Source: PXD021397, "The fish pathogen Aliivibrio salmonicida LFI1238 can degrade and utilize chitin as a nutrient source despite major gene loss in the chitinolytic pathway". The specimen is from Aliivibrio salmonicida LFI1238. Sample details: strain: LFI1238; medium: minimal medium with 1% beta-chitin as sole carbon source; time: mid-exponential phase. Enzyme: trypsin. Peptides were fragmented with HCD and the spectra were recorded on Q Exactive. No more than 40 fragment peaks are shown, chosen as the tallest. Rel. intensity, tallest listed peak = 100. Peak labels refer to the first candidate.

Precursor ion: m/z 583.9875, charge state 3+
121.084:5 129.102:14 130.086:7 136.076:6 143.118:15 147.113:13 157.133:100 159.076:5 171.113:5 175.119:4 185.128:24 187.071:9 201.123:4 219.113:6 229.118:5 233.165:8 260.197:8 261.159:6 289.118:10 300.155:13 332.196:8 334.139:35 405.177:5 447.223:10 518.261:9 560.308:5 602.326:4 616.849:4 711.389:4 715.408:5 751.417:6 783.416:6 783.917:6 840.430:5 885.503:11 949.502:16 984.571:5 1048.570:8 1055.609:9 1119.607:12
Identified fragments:
mz,ion
129.102,y1-18
130.086,y1-17
143.118,internal-AV-28
147.113,y1
157.133,a2
159.076,internal-DA-28
171.113,internal-AV
185.128,b2
187.071,internal-DA
201.123,internal-ID-28
219.113,internal-AF
229.118,internal-ID
233.165,internal-FI-28
260.197,y2
261.159,internal-FI
300.155,b3
332.196,internal-AFI
334.139,internal-DAF
447.223,internal-IDAF
518.261,b5
560.308,y10^2
616.849,y11^2
751.417,y14-64^2
783.416,y14^2
783.917,y14^2+i
885.503,y8-64
949.502,y8
984.571,y9-64
1048.570,y9
1055.609,y10-64
1119.607,y10
Top candidate: AIDAFIAVGKDM[Oxidation]EIIK
Confidence: very strong, 99%
Alternative assignments: none
Mods: oxidation on M12 | Calculated monoisotopic mass: 1748.9383 Da | Mass error: +1.4 ppm | Explained intensity: 89% | Organism: Aliivibrio salmonicida | Observed mass: 1748.941 Da | Order taken from the database: A1-I2, A4-F5, G9-I14